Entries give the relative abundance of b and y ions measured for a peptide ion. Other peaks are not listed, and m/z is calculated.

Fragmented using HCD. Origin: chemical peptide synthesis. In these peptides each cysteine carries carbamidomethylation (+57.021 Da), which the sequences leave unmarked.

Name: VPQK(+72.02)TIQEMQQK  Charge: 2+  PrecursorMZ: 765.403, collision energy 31
147.113 <19.1> "y1",
197.128 <18.4> "b2",
275.171 <20.0> "y2",
325.187 <9.5> "b3",
370.221 <0.4> "b6(2+)",
396.189 <0.9> "y6(2+)",
403.230 <10.1> "y3",
434.250 <1.1> "b7(2+)",
452.731 <0.4> "y7(2+)",
498.772 <2.4> "b8(2+)",
503.255 <0.9> "y8(2+)",
525.303 <18.5> "b4",
534.270 <17.7> "y4",
564.292 <0.7> "b9(2+)",
603.313 <4.5> "y9(2+)",
626.351 <7.1> "b5",
628.321 <0.7> "b10(2+)",
663.313 <17.5> "y5",
667.343 <4.8> "y10(2+)",
715.869 <100.0> "y11(2+)",
739.435 <6.4> "b6",
791.372 <20.3> "y6",
867.493 <5.1> "b7",
904.456 <18.6> "y7",
996.536 <9.6> "b8",
1005.503 <40.1> "y8",
1127.577 <3.8> "b9",
1205.620 <28.6> "y9",
1255.635 <2.9> "b10",
1333.678 <11.4> "y10",
1383.694 <0.7> "b11",
1430.731 <1.8> "y11"

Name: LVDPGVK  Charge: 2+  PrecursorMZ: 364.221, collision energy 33
147.113 <10.9> "y1",
200.631 <0.9> "y4(2+)",
213.160 <5.1> "b2",
246.181 <8.9> "y2",
303.203 <12.0> "y3",
328.187 <1.4> "b3",
400.255 <100.0> "y4",
515.282 <5.5> "y5",
614.351 <3.8> "y6"

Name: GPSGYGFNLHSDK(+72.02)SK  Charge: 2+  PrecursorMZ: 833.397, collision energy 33
147.113 <22.8> "y1",
155.081 <32.3> "b2",
234.145 <34.6> "y2",
242.114 <17.9> "b3",
299.135 <26.2> "b4",
434.261 <32.9> "y3",
462.198 <13.0> "b5",
549.288 <25.1> "y4",
602.801 <24.9> "y10(2+)",
636.320 <62.3> "y5",
773.379 <100.0> "y6",
886.463 <33.9> "y7",
1000.506 <32.8> "y8",
1030.474 <18.1> "b10",
1147.574 <17.4> "y9",
1204.596 <83.8> "y10",
1232.533 <21.4> "b12",
1432.649 <14.1> "b13",
1511.713 <26.0> "y13"

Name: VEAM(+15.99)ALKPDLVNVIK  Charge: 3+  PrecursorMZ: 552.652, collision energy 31
147.113 <62.4> "y1",
229.118 <100.0> "b2",
260.197 <32.4> "y2",
286.692 <4.1> "y5(2+)",
300.155 <15.8> "b3",
359.265 <1.9> "y3",
428.733 <2.2> "b8(2+)",
447.191 <3.5> "b4",
449.274 <7.9> "y8(2+)",
473.308 <14.4> "y4",
513.321 <6.7> "y9(2+)",
518.228 <3.5> "b5",
569.863 <4.2> "y10(2+)",
572.377 <3.2> "y5",
592.323 <2.1> "b11(2+)",
605.382 <19.5> "y11(2+)",
678.900 <18.5> "y12(2+)",
685.461 <9.2> "y6",
698.879 <5.1> "b13(2+)",
714.418 <45.4> "y13(2+)",
755.421 <8.5> "b14(2+)",
778.939 <85.9> "y14(2+)",
800.488 <10.3> "y7",
897.540 <53.3> "y8",
1025.635 <1.8> "y9",
1183.639 <1.2> "b11",
1209.757 <7.6> "y11"

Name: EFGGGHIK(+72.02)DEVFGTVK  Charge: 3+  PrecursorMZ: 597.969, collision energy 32
147.113 <67.9> "y1",
246.181 <19.3> "y2",
276.163 <21.4> "y5(2+)",
277.118 <8.9> "b2",
325.697 <2.8> "y6(2+)",
334.140 <1.0> "b3",
347.229 <13.3> "y3",
391.161 <1.8> "b4",
404.250 <35.0> "y4",
551.319 <96.3> "y5",
585.242 <0.8> "b6",
604.332 <0.6> "y10(2+)",
650.387 <31.1> "y6",
672.862 <21.6> "y11(2+)",
701.372 <9.6> "y12(2+)",
723.338 <0.7> "b13(2+)",
729.883 <6.5> "y13(2+)",
758.394 <100.0> "y14(2+)",
779.430 <7.6> "y7",
894.457 <31.7> "y8",
1013.469 <8.2> "b9",
1094.573 <25.2> "y9",
1207.657 <3.9> "y10",
1241.580 <0.8> "b11"

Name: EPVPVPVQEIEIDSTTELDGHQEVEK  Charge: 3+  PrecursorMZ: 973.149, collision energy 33
147.113 <32.4> "y1",
227.103 <39.6> "b2",
276.155 <21.4> "y2",
326.171 <35.7> "b3",
375.224 <25.4> "y3",
423.224 <11.7> "b4",
522.292 <14.1> "b5",
632.325 <28.4> "y5",
769.384 <24.1> "y6",
794.360 <13.1> "y14(2+)",
826.405 <100.0> "y7",
941.432 <72.2> "y8",
975.515 <15.7> "b9",
1036.487 <16.9> "y18(2+)",
1054.516 <44.9> "y9",
1100.516 <17.0> "y19(2+)",
1183.559 <31.3> "y10",
1198.577 <37.1> "y21(2+)",
1217.641 <19.1> "b11",
1284.607 <37.6> "y11",
1385.654 <25.4> "y12",
1472.686 <42.4> "y13",
1587.713 <40.4> "y14",
1700.797 <28.5> "y15",
1829.840 <26.2> "y16"

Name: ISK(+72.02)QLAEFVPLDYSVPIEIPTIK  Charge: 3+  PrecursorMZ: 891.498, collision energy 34
147.113 <5.4> "y1",
201.123 <3.7> "b2",
260.197 <6.0> "y2",
357.213 <3.5> "b6(2+)",
361.245 <3.3> "y3",
421.735 <2.1> "b7(2+)",
455.784 <14.9> "y8(2+)",
458.297 <79.2> "y4",
495.269 <2.8> "b8(2+)",
529.298 <13.8> "b4",
571.381 <13.5> "y5",
642.382 <5.5> "b5",
700.424 <13.1> "y6",
713.419 <5.1> "b6",
813.508 <7.0> "y7",
842.462 <16.9> "b7",
910.561 <100.0> "y8",
989.530 <15.0> "b8",
1009.629 <8.5> "y9",
1072.598 <8.1> "y19(2+)",
1088.599 <17.1> "b9",
1096.661 <10.6> "y10",
1259.725 <3.6> "y11",
1374.751 <5.0> "y12",
1584.888 <6.5> "y14"

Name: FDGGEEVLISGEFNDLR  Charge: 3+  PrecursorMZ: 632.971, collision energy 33
175.119 <32.5> "y1",
288.203 <51.9> "y2",
403.230 <9.1> "y3",
517.273 <20.0> "y4",
635.231 <13.9> "b6",
664.341 <36.5> "y5",
734.299 <25.3> "b7",
793.384 <12.8> "y6",
847.383 <13.4> "b8",
850.405 <50.4> "y7",
937.437 <100.0> "y8",
1050.521 <32.2> "y9",
1163.605 <6.0> "y10"

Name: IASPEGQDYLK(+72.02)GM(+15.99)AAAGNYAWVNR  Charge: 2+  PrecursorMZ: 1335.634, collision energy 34
175.119 <59.0> "y1",
185.128 <13.7> "b2",
289.162 <70.0> "y2",
388.230 <72.9> "y3",
574.310 <74.7> "y4",
645.347 <62.0> "y5",
775.364 <21.9> "b14(2+)",
808.410 <23.5> "y6",
922.453 <18.3> "y7",
961.426 <12.9> "b9",
979.474 <100.0> "y8",
1050.512 <99.0> "y9",
1121.549 <81.0> "y10",
1192.586 <89.2> "y11",
1339.621 <17.4> "y12",
1396.643 <98.9> "y13",
1596.759 <42.7> "y14",
1709.843 <13.9> "y15"

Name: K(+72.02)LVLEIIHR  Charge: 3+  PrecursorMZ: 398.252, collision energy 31
156.593 <10.1> "y2(2+)",
175.119 <38.1> "y1",
269.677 <12.4> "y4(2+)",
312.178 <81.7> "y2",
314.207 <36.1> "b2",
328.205 <0.7> "b5(2+)",
334.198 <6.1> "y5(2+)",
390.740 <22.8> "y6(2+)",
413.276 <38.3> "b3",
425.262 <100.0> "y3",
440.274 <20.8> "y7(2+)",
496.816 <0.9> "y8(2+)",
526.360 <19.5> "b4",
538.346 <42.7> "y4",
655.403 <28.3> "b5",
667.389 <47.5> "y5",
768.487 <3.1> "b6",
780.473 <37.6> "y6",
879.541 <1.7> "y7"